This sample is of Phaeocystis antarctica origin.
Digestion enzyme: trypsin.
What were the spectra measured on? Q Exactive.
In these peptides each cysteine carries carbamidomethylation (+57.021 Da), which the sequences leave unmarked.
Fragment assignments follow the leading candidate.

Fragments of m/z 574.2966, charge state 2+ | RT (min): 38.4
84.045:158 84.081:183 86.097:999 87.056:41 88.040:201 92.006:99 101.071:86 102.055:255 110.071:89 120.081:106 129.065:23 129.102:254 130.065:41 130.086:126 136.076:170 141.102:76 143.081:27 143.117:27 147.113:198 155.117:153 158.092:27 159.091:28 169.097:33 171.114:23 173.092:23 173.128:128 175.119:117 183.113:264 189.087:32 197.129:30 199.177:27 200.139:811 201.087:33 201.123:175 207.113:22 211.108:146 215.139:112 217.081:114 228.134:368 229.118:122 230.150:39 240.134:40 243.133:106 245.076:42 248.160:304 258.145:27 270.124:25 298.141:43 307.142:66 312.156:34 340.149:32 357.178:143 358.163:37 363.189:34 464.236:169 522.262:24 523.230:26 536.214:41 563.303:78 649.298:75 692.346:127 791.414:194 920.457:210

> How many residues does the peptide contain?
Number of residues: 10.

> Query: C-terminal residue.
Lysine (K)

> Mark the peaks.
{"147.113": "y1", "248.160": "y2", "363.189": "y3", "464.236": "y4", "563.303": "y5", "692.346": "y6", "791.414": "y7", "920.457": "y8", "228.134": "b2", "357.178": "b3", "129.102": "y1-H2O", "130.086": "y1-NH3", "230.150": "y2-H2O", "211.108": "b2-NH3", "340.149": "b3-NH3", "87.056": "a1", "200.139": "a2", "173.128": "VT-CO internal", "183.113": "VT-H2O internal", "189.087": "TD-CO internal", "201.123": "VT internal", "215.139": "LE-CO internal", "217.081": "TD internal", "229.118": "EV internal", "243.133": "LE internal", "358.163": "EVE internal", "84.045": "imm. E-H2O", "84.081": "imm. K-NH3", "86.097": "imm. L/I", "88.040": "imm. D", "102.055": "imm. E"}

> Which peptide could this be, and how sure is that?
NLEVEVTDTK
Certainty: 0.99

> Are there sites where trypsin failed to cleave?
None present.

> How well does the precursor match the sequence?
The calculated m/z equals 574.2957; accordingly, the error equals +1.6 ppm.

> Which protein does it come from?
Uncharacterized protein (PANT1444_LOCUS14350, A0A7S0EX36), residues 217 to 226.

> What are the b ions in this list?
b2 and b3.